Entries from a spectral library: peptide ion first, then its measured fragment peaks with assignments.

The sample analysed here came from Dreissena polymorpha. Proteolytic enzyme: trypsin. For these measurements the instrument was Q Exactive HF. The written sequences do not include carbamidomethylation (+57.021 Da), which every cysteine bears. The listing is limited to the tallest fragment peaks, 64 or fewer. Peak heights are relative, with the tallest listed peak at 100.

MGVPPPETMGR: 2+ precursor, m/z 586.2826
84.045|8(imm. E-H2O)  84.081|22  86.097|36
87.056|2  98.060|10  101.071|3
102.055|8(imm. E)  104.053|8(imm. M)  110.071|45
112.087|6(imm. R-NH3)  120.081|11  126.055|15
127.086|6  129.102|33  130.086|5
133.042|2  136.075|28  138.066|2
147.113|6  155.117|2  158.092|2(y1-NH3)
161.074|2(a2)  167.118|7(internal-PP-CO)  169.133|2
171.112|2  173.090|2  175.119|23(y1)
189.051|2  189.069|29(b2)  195.112|7(internal-PP)
201.087|2  207.123|2  211.142|2
213.993|7  226.118|1  227.103|2(internal-PE)
231.096|2(internal-ET)  235.118|2  240.134|2
265.118|2  273.134|2  286.124|2
288.137|6(b3)  301.127|2  310.170|7
345.665|23(y6^2)  394.192|100(y7^2)  427.224|5
442.718|33(y8^2)  461.157|2  464.231|8(y4)
522.274|7  540.256|2  593.269|6(y5)
679.847|2  690.324|50(y6)  727.334|2
737.373|2  787.377|31(y7)  824.390|2
867.411|2  884.428|39(y8)  930.509|2
960.484|2
Match confidence: 0.99

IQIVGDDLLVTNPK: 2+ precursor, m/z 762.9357
110.072|1  120.081|3  127.087|2
129.102|6(y1-H2O)  131.118|22  136.076|3
147.113|3(y1)  175.119|3  183.113|2(internal-VT-H2O)
185.164|7(internal-IV-CO)  196.145|2  197.129|3
201.123|2(internal-VT)  208.096|5  212.104|2(internal-NP)
212.938|3  212.963|2  213.160|3(internal-IV)
214.155|8(a2)  216.098|2(internal-TN)  224.140|1(b2-H2O)
225.123|17(b2-NH3)  226.155|4(y2-H2O)  229.118|1(internal-DL)
242.150|100(b2)  244.165|15(y2)  272.124|1(internal-VGD)
324.192|2  341.181|3(y3-NH3)  341.220|2(internal-QIV)
342.202|3(internal-DLL)  355.234|21(b3)  358.208|10(y3)
373.172|1  385.209|1(internal-IVGD)  387.152|3(internal-VGDD)
401.167|5(internal-GDDL)  441.265|1  459.255|19(y4)
472.238|1  482.225|3  486.252|2
496.240|2  500.237|4  514.250|6
558.324|11(y5)  568.302|2  585.327|3
595.307|3  613.323|9  671.409|7(y6)
696.358|1  697.380|3  714.364|1
726.400|3  784.495|5(y7)  795.410|1
899.516|5(y8)  1014.547|3(y9)  1071.567|27(y10)
1170.637|22(y11)  1226.678|3  1283.723|17(y12)
1394.770|1
Match confidence: 0.99